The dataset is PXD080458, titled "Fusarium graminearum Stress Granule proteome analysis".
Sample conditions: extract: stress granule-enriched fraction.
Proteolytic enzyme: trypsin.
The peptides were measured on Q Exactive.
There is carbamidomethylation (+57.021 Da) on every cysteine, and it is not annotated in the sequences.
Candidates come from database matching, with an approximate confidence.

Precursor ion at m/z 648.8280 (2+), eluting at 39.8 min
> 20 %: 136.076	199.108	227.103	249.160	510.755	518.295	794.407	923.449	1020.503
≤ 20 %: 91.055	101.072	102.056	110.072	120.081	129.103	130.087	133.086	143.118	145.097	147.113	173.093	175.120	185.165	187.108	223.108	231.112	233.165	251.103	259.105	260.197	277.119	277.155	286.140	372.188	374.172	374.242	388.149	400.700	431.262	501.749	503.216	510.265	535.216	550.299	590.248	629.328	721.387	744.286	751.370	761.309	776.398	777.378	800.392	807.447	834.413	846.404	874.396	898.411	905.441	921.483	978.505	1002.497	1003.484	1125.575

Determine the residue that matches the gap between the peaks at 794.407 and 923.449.
The step is 129.042; glutamate (E) has residue mass 129.043 and matches it.

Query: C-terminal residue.
That is lysine (K).

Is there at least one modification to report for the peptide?
The answer is no.

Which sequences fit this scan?
YIPEFESGNLK
Confidence in the match: very strong

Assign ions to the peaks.
102.056 = imm. E; 120.081 = imm. F; 129.103 = y1-H2O+; 130.087 = y1-NH3+; 136.076 = imm. Y; 147.113 = y1+; 199.108 = int. PE-CO; 227.103 = int. PE; 249.160 = a2+; 259.105 = int. SGN; 260.197 = y2+; 277.119 = int. EF; 277.155 = b2+; 372.188 = int. SGNL; 374.172 = int. PEF; 374.242 = y3+; 388.149 = int. ESGN; 431.262 = y4+; 501.749 = y9-H2O++; 503.216 = int. PEFE; 510.755 = y9++; 518.295 = y5+; 590.248 = int. PEFES; 629.328 = y6-H2O+; 776.398 = y7-H2O+; 777.378 = y7-NH3+; 794.407 = y7+; 905.441 = y8-H2O+; 923.449 = y8+; 1002.497 = y9-H2O+; 1003.484 = y9-NH3+; 1020.503 = y9+

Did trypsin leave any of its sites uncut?
No.

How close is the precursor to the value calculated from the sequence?
The mass error is +1.3 ppm, as the calculated m/z is 648.8272.

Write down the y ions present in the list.
y1, y2, y3, y4, y5, y7, y8 and y9.